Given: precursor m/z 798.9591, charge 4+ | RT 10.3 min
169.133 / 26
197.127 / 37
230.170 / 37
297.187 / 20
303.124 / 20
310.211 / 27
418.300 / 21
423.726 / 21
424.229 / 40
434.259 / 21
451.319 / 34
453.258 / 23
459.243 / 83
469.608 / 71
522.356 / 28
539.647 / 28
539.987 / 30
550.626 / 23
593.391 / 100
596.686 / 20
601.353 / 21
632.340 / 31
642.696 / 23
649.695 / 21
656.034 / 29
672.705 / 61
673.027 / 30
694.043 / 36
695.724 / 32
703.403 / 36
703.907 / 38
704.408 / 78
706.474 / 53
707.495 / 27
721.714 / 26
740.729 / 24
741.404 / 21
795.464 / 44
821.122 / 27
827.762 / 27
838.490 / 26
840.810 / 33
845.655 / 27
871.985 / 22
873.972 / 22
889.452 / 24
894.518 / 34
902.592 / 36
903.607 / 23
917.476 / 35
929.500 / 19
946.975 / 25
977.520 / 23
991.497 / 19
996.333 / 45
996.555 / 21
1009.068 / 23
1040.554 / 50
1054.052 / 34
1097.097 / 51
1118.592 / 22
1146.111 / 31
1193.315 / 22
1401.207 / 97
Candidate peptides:
#1 [+304.2071]-EFHQAGK[+304.2071]PIGLC[+57.0215]C[+57.0215]IAPVLAAK[+304.2071] 99%
Chemical formula: C126[13C]21H241N31[15N]6O36S2
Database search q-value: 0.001
Protein match: Glutamine amidotransferase-like class 1 domain-containing protein 3, mitochondrial (GATD3, P0DPI2)
Fragment annotation: 310.21 internal PVL, 423.73 b4^2+, 434.26 b1, 451.32 y1, 459.24 b5^2+, 469.61 b7^3+, 522.36 y2, 539.65 b9^3+, 539.99 b9^3+ 13C, 593.39 y3, 649.70 b12^3+, 703.91 b7^2+, 706.47 y4, 740.73 b14^3+, 902.59 y6, 917.48 b5, 1054.05 b13^2+, 1146.11 b15^2+

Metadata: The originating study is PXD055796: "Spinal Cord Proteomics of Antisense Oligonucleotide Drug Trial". Sample source (organism): Homo sapiens. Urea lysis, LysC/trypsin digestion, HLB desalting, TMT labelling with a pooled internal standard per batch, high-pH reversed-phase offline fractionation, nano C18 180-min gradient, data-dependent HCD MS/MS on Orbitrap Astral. Sample details: run type: fraction series; material: spinal cord tissue; extract: high-pH reversed-phase peptide fraction; fraction: 43. Digestion of the proteins employed trypsin. Spectra from Orbitrap Astral, fragmentation method HCD.